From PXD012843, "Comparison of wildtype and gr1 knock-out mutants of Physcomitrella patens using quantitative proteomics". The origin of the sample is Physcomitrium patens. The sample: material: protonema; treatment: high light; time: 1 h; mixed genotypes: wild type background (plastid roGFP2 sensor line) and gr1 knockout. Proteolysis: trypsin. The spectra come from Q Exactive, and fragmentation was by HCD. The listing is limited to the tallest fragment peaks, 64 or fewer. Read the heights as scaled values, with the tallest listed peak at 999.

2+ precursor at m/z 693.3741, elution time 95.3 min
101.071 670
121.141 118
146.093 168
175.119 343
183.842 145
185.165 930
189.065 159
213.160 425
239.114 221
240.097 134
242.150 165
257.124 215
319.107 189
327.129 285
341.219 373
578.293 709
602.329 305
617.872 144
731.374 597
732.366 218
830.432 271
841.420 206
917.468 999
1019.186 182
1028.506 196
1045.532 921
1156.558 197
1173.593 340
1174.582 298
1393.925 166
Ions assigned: 175.119 (y1 +R), 602.329 (y5), 731.374 (y6 +E), 830.432 (y7 +V), 917.468 (y8 +S), 1045.532 (y9 +Q), 1173.593 (y10 +Q), 213.160 (b2 +VI), 341.219 (b3 +Q), 1028.506 (y9-NH3), 1156.558 (y10-NH3), 578.293 (y10-H2O++), 185.165 (a2), 242.150 (internal IQ), 257.124 (internal QQ), 101.071 (Q immonium)
Best hit: VIQQSVENELAR (0.99)
PTMs: none; Chemical formula: C58H100N18O21; Monoisotopic mass: 1384.7310 Da; Matched intensity: 74%; Bonds covered: 7 of 11; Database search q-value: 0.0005; Neutral mass: 1384.734 Da